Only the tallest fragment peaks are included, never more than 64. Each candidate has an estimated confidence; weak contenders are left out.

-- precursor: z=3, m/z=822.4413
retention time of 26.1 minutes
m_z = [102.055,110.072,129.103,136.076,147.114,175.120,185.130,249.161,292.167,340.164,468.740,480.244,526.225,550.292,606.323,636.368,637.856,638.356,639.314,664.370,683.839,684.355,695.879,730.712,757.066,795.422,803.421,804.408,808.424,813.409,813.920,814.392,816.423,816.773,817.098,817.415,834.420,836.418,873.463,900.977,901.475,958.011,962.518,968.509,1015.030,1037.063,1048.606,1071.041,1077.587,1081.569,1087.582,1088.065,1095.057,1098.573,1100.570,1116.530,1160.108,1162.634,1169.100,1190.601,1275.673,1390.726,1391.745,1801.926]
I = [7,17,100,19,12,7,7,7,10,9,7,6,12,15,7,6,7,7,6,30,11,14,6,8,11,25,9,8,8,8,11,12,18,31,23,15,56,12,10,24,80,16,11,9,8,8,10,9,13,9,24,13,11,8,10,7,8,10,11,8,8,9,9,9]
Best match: KYTSALPN(+0.98)QADLSLKPMGTGPFK
Probability: 80%
Next best: KYTSALPNQ(+0.98)ADLSLKPMGTGPFK (5%)
Too few site-determining ions to place the modification firmly.
Measured neutral mass: 2464.302 Da
Matched peaks (top candidate): y1 (147.114) | y6 (606.323) | y8 (834.420) | y9 (962.518) | y11 (1162.634) | y12²⁺ (638.356) | y13 (1390.726) | y13²⁺ (695.879) | y15²⁺ (795.422) | y17 (1801.926) | y17²⁺ (901.475) | y18²⁺ (958.011) | y21²⁺ (1087.582) | y22²⁺ (1169.100) | b2 (292.167) | b4 (480.244) | b6 (664.370) | b15²⁺ (816.423) | b22²⁺ (1160.108) | y1-H2O (129.103) | int(AL) (185.130) | imm. Y (136.076)

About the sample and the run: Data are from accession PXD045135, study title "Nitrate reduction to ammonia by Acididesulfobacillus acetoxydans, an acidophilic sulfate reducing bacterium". The sample is from Acididesulfobacillus acetoxydans. Enzymatic digestion was performed using trypsin. Fragment spectra were generated by HCD and measured on Orbitrap Exploris 480.